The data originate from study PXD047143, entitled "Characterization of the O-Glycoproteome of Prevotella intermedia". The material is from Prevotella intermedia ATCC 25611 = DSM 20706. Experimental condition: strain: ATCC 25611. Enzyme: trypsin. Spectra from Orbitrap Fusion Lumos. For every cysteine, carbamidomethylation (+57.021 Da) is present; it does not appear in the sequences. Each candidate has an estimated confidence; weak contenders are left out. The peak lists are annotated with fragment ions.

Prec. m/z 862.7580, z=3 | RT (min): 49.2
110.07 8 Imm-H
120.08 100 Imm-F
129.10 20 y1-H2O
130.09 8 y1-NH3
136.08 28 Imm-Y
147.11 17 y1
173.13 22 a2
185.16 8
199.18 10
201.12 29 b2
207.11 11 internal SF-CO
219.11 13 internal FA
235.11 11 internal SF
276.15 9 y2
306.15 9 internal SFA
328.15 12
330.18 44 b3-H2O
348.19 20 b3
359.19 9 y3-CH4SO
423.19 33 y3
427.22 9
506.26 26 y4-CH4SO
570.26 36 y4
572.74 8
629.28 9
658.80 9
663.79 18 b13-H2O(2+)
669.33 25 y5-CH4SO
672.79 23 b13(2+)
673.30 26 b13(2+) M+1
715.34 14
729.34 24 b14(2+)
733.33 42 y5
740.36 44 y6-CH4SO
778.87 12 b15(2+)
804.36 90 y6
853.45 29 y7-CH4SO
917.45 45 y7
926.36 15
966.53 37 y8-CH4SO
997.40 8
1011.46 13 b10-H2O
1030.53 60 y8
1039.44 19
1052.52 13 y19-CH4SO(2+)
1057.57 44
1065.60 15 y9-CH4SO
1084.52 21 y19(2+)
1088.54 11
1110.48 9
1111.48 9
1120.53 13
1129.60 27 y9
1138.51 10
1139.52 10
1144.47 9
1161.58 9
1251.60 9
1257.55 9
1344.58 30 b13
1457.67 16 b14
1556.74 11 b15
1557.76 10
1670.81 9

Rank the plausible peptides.
- LSFAGADETHNSNLVLIAYFM(ox)EK [98%]

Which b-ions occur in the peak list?
b2, b3, b13, b14 and b15.

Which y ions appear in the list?
y1, y2, y3, y4, y5, y6, y7, y8, y9 and y19.

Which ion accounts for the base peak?
m/z 120.08 is identified as Imm-F, representing the immonium ion of phenylalanine.

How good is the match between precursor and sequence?
Taking 862.7563 as the calculated m/z, the error equals +1.9 ppm.